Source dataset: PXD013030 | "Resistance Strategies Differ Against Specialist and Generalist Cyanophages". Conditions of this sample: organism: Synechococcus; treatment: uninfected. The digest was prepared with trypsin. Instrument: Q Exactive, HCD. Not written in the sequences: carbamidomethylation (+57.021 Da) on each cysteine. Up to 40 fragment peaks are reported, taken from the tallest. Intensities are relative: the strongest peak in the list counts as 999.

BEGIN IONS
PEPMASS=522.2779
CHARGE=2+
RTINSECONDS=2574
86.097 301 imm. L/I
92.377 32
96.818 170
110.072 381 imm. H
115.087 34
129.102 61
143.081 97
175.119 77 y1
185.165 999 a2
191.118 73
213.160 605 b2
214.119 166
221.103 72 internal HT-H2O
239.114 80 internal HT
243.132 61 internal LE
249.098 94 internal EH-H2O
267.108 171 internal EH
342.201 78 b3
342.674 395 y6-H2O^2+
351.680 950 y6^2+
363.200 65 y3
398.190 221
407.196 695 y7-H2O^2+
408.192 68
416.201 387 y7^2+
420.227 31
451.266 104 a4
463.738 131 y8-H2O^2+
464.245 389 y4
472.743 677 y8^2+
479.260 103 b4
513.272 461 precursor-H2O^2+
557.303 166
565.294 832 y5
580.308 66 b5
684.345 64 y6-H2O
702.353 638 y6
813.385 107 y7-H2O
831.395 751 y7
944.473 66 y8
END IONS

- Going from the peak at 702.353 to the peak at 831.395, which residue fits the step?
  Measured gap 129.042 versus residue mass 129.043: a match to glutamate (E).

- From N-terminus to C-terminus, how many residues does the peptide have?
  9 residues long.

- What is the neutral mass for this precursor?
  The m/z less the proton mass (1.00728), all multiplied by 2, is 1042.541 Da.

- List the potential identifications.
    VLEHTTTSR | 99%

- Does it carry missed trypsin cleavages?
  Count: 0.

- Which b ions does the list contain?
  b2, b3, b4 and b5.

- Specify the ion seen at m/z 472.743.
  It is y8^2+ at m/z 472.743: the last 8 residues (LEHTTTSR), charge 2+.

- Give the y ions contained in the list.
  y1, y3, y4, y5, y6, y7 and y8.